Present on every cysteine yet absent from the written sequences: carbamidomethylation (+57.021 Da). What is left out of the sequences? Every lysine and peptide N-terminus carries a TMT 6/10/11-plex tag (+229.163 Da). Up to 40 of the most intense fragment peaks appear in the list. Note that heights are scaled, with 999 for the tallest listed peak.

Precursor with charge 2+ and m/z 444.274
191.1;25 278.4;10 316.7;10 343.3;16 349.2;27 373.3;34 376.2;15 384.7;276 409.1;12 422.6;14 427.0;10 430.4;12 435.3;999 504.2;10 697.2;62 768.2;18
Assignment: TVPAVAT
Posterior probability: 90%
Modified residues: only the fixed ones; Monoisotopic mass: 886.5327 Da; Backbone bonds with an ion: 2 of 6; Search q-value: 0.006; Protein: Phospholipid phosphatase-related protein type 2 (Plppr2, Q8VCY8); Protein positions: 337-343; Precursor neutral mass: 886.533 Da
What each peak is: 191.1 y2+ | 697.2 b5+ | 384.7 b6++ | 435.3 p-H2O++

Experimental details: Sample source (organism): Mus musculus. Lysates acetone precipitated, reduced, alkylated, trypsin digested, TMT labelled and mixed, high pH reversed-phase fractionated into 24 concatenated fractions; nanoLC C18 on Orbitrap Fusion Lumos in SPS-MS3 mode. Proteolytic enzyme: trypsin. Fragmentation was carried out by CID. Fragment m/z values are accurate only to about 0.5.